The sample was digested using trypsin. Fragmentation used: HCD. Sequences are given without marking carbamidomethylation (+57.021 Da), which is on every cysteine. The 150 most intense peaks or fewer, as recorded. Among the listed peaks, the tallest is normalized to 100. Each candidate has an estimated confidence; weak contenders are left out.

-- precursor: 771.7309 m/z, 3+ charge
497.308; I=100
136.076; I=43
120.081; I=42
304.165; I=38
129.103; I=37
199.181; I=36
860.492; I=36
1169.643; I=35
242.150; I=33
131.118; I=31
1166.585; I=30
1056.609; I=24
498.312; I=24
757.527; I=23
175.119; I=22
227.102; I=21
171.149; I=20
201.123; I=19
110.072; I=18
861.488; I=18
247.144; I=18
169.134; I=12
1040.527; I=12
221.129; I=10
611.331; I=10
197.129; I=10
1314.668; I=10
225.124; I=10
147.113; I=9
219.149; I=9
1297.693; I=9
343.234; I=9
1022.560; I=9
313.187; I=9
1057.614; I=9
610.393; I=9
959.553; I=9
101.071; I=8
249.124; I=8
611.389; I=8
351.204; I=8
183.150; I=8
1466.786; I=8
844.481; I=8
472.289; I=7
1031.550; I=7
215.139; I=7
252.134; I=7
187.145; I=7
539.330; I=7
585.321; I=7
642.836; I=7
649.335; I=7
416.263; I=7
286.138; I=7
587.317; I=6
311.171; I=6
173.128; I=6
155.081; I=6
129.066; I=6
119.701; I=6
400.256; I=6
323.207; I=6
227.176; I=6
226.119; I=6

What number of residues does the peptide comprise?
Peptide length = 20 residues.

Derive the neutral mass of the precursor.
M = (m/z − 1.00728) × 3 = 2312.171 Da.

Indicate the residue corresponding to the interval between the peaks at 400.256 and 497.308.
Measured gap 97.052 versus residue mass 97.053: a match to proline (P).

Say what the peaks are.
[(147.113, "y1 +K"), (343.234, "y3 +PV"), (400.256, "y4 +G"), (497.308, "y5 +P"), (610.393, "y6 +L"), (860.492, "y8 +SY"), (959.553, "y9 +V"), (1056.609, "y10 +P"), (242.150, "b2 +LQ"), (313.187, "b3 +A"), (129.103, "y1-18"), (225.124, "b2-17"), (252.134, "internal PGP"), (351.204, "internal PGPV"), (101.071, "imm. Q"), (120.081, "imm. F"), (136.076, "imm. Y"), (498.312, "y5+i"), (861.488, "y8+i"), (1057.614, "y10+i")]

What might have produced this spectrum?
1. LQAEDYKFDFPVSYLPGPVK [99%]
Apparently also in the isolation window: VFGAPEVLENLEVK/2 at m/z 772.42, with b2 247.144, b3 304.165, y7 844.481, y10 1169.643, y12 1297.693